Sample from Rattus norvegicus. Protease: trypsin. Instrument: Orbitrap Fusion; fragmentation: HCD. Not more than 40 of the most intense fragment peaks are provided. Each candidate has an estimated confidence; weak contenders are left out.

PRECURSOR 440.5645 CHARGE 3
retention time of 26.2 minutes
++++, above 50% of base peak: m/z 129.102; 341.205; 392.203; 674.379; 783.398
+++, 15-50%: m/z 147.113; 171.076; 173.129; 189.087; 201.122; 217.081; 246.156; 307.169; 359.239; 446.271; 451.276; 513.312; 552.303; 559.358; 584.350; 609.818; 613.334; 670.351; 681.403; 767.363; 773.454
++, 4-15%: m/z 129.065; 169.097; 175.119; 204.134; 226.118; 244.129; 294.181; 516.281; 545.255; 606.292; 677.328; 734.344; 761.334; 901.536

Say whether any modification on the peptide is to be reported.
Modifications to report: none.

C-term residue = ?
Arginine, symbol R.

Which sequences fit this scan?
TDSDKVDLSIAR (prob. 99%)

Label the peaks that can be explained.
y1 = 175.119 | a2 = 189.087 | b2 = 217.081 | y2 = 246.156 | y3 = 359.239 | y4 = 446.271 | y8^2+ = 451.276 | y10^2+ = 552.303 | y5 = 559.358 | y11^2+ = 609.818 | y6 = 674.379 | b7 = 761.334 | y7 = 773.454 | y8 = 901.536

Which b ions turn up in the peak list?
b2 and b7.